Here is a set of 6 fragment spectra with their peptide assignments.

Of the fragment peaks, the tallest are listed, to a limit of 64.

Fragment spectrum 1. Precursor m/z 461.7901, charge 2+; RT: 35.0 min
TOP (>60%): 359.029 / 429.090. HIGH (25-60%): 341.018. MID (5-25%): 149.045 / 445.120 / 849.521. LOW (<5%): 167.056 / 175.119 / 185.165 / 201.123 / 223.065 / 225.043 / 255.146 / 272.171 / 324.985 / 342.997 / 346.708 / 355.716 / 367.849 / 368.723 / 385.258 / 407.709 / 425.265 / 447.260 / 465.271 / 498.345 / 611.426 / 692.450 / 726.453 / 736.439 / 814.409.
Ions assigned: 175.119 y1; 272.171 y2; 385.258 y3; 498.345 y4; 611.426 y5; 255.146 y2-NH3
Rank 1: (-17.03)-QISLLLPR
Posterior probability: 90%
Alternatives: nothing close
PTMs: cyclisation to pyroglutamate on the N-terminus; Elemental formula: C43H75N11O11; Cleavages seen: 5 of 7; Residues whose order the peaks leave open: Q1-S3

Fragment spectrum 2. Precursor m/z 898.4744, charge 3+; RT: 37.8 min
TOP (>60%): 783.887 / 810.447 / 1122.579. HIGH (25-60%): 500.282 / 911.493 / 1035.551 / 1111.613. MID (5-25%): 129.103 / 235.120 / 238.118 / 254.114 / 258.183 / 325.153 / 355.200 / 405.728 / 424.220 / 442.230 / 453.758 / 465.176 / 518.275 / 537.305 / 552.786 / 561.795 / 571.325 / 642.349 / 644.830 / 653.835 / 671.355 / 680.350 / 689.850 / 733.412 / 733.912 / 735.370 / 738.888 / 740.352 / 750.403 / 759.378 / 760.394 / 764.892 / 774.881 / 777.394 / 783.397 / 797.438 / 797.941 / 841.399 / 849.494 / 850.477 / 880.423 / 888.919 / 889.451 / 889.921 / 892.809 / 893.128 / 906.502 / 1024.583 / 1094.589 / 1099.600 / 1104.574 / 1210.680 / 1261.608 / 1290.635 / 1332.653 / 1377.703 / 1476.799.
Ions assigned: 500.282 y5; 571.325 y6; 642.349 y7; 810.447 y9; 405.728 y9^2; 911.493 y10; 1024.583 y11; 1111.613 y12; 1210.680 y13; 129.103 y1-H2O; 1094.589 y12-NH3
Rank 1: SGMPVLVNVGESPSEVSLTPAAAPAANK
Posterior probability: 90%
Alternatives: nothing close
PTMs: none; Elemental formula: C116H193N31O40S; Cleavages seen: 8 of 27; Residues whose order the peaks leave open: S1-E15, P20-A21, P24-K28

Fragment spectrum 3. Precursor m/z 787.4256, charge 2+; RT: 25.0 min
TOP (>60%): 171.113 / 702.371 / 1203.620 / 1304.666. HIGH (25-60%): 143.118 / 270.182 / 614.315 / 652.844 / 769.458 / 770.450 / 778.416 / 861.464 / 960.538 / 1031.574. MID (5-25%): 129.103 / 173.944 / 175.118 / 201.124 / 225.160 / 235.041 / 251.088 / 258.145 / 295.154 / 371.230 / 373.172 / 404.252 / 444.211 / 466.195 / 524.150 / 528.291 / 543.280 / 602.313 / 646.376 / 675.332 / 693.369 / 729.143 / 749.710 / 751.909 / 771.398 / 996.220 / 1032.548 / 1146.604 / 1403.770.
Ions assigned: 404.252 y3; 646.376 y5; 861.464 y7; 960.538 y8; 1031.574 y9; 1146.604 y10; 1203.620 y11; 602.313 y11^2; 1304.666 y12; 652.844 y12^2; 702.371 y13^2; 751.909 y14^2; 171.113 b2; 270.182 b3; 371.230 b4; 543.280 b6; 614.315 b7; 129.103 y1-H2O; 258.145 y2-H2O; 693.369 y13-H2O^2; 143.118 a2; 778.416 parent-H2O^2; 201.124 int. VT; 373.172 int. VTGD; 444.211 int. VSQE
Rank 1: AVVTGDAVSQELKEK
Posterior probability: 99%
Alternatives: nothing close
PTMs: none; Elemental formula: C67H116N18O25; Cleavages seen: 10 of 14; Residues whose order the peaks leave open: S9-Q10, E11-L12, K13-K15

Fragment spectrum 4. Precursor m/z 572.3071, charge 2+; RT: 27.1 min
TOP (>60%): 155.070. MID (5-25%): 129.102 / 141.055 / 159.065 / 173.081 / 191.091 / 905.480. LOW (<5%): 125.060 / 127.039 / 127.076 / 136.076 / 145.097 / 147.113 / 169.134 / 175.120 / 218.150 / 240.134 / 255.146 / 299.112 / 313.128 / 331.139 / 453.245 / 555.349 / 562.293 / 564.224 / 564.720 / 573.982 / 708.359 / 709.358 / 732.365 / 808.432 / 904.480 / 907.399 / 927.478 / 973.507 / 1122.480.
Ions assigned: 147.113 y1; 218.150 y2; 708.359 y6; 904.480 y8; 240.134 b2; 129.102 y1-H2O
Rank 1: (-17.03)-QKPVFVEDAK
Posterior probability: 90%
Alternatives: nothing close
PTMs: cyclisation to pyroglutamate on the N-terminus; Elemental formula: C53H82N12O16; Cleavages seen: 4 of 9; Residues whose order the peaks leave open: Q1-K2, P3-V4, F5-D8

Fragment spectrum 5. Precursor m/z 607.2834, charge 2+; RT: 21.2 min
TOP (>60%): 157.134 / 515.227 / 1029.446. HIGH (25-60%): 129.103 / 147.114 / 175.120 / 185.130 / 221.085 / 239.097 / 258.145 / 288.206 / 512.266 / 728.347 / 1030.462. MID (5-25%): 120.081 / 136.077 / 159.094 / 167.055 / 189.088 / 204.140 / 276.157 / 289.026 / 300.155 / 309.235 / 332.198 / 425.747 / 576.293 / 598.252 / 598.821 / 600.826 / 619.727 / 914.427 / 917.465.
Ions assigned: 175.120 y1; 512.266 y4; 728.347 y6; 914.427 y7; 1029.446 y8; 515.227 y8^2; 185.130 b2; 300.155 b3; 157.134 a2; 159.094 imm(W)
Rank 1: AIDWTDHEAR
Posterior probability: 98%
Alternatives: nothing close
PTMs: none; Elemental formula: C52H76N16O18; Cleavages seen: 5 of 9; Residues whose order the peaks leave open: A1-I2, T5-D6, H7-A9

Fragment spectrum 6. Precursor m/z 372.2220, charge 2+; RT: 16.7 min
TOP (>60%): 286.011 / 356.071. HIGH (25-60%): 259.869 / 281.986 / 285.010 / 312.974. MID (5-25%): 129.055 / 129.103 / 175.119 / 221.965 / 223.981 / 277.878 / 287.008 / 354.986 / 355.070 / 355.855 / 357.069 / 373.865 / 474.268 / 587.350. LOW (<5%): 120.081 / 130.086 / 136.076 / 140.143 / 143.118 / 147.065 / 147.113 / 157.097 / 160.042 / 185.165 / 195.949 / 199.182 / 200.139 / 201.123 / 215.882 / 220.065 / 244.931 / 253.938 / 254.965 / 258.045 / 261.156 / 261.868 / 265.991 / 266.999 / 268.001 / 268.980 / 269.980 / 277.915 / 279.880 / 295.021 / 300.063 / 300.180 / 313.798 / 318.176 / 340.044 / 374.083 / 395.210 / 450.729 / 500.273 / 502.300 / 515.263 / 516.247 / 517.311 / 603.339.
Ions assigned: 147.113 y1; 261.156 y3; 318.176 y4; 474.268 y6; 587.350 y7; 157.097 b2; 130.086 y1-NH3; 129.103 a2
Rank 1: GVIGVGGGK
Posterior probability: 90%
Alternatives: nothing close
PTMs: none; Elemental formula: C32H58N10O10; Cleavages seen: 5 of 8; Residues whose order the peaks leave open: G1-V2, G4-V5

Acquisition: The digest was prepared with trypsin. Data were collected with HCD fragmentation on LTQ Orbitrap Elite.